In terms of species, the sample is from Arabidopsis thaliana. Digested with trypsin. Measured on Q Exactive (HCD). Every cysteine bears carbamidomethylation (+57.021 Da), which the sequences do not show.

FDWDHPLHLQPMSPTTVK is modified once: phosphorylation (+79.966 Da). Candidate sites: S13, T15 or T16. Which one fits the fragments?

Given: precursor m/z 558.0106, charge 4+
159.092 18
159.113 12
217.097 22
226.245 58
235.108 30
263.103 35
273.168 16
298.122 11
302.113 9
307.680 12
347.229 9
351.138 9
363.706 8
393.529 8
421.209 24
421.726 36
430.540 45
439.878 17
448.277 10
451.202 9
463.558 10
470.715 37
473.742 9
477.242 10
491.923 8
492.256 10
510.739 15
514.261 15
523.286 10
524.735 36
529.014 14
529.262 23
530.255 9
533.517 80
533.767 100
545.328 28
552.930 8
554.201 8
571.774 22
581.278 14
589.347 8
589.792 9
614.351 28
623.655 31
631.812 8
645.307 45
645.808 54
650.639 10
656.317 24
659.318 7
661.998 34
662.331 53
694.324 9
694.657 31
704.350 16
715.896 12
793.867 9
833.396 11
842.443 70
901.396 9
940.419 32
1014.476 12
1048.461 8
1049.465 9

The modification is assigned to S13: FDWDHPLHLQPMS[+79.9663]PTTVK. The assignment to S13 agrees with y5^2+ at 273.168, y4 at 448.277 and y5 at 545.328, while the assignment to T15 does not. When tested against y5^2+ at 273.168, y4 at 448.277 and y5 at 545.328, the placement at S13 holds and the placement at T16 does not.

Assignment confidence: near certain, 99%
Assignments: 159.092 immonium W, 235.108 a2, 263.103 b2, 273.168 y5^2+, 302.113 int(DW), 307.680 y6-H3PO4^2+, 347.229 y3, 351.138 b5^2+, 421.726 y8-H3PO4^2+, 430.540 b10^3+, 448.277 y4, 470.715 y8^2+, 524.735 b8^2+, 533.517 precursor-H3PO4^4+, 533.767 precursor-H3PO4^4+ isotope, 545.328 y5, 554.201 int(DWDH), 581.278 b9^2+, 589.347 int(PLHLQ), 614.351 y6-H3PO4, 645.307 b10^2+, 645.808 b10^2+ isotope, 656.317 y16^3+, 694.324 y6-H2O, 694.657 y17^3+, 715.896 y13-H3PO4^2+, 793.867 b13-H3PO4^2+, 842.443 y8-H3PO4, 940.419 y8, 1048.461 b8, 1049.465 b8 isotope